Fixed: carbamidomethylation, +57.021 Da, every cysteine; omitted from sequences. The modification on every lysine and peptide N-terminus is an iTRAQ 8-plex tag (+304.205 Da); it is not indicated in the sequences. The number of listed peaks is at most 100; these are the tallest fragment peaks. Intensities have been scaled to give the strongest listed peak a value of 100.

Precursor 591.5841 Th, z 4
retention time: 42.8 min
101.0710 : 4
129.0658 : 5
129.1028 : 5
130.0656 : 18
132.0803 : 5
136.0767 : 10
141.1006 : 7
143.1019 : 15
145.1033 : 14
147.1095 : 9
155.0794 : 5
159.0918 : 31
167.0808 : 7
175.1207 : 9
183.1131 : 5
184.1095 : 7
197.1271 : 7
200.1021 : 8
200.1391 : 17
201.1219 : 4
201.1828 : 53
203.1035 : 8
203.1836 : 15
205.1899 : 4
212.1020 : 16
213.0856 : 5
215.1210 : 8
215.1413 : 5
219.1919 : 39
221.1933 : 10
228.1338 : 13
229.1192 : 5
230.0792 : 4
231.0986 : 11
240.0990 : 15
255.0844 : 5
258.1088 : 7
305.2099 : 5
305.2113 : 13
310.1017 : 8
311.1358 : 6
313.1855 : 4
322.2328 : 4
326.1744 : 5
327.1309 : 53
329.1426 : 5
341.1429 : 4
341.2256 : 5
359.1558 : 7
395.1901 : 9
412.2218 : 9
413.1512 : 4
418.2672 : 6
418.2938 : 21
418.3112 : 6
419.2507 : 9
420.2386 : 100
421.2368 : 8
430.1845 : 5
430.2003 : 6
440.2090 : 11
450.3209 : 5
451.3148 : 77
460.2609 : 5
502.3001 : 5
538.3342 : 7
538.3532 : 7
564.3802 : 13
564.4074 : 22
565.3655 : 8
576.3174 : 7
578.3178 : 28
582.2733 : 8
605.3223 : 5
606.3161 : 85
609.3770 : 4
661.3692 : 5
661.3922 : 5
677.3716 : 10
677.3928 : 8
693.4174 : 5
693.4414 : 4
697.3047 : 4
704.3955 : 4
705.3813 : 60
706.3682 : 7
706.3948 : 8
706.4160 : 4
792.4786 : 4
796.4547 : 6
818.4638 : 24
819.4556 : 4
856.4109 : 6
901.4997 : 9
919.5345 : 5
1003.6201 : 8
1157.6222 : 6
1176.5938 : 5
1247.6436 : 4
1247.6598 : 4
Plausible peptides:
1. DWVLTEQALPNDLLK	near certain, 99%
Formula: C94[13C]14H175N25[15N]2O31
Error: -12.0 ppm
Explained intensity: 47%
Bonds covered: 9 of 14
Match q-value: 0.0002
Precursor neutral mass: 2362.307 Da
Residues whose order the peaks leave open: E6-A8, P10-L13
Fragment matches:
b1 420.2386
b2 606.3161
y1 451.3148
b3 705.3813
int. PND 327.1309
imm(W) 159.0918
a2 578.3178
b4 818.4638
y2 564.4074
tag ion 305.2113
int. LPND 440.2090
b5-18 901.4997
a3 677.3928
y6 1003.6201
int. TEQ 359.1558
int. EQA-18 311.1358
y6^2+ 502.3001
int. EQA 329.1426
b5 919.5345
b8 1247.6598
imm(Q) 101.0710
int. QAL 313.1855
int. TEQ-18 341.1429

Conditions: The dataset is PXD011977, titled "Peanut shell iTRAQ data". Derived from Arachis hypogaea. Sample conditions: run type: fraction series; material: shell; extract: high-pH reversed-phase peptide fraction; itraq channels: mixed treatment conditions. Digestion enzyme: trypsin. Instrument = TripleTOF 5600.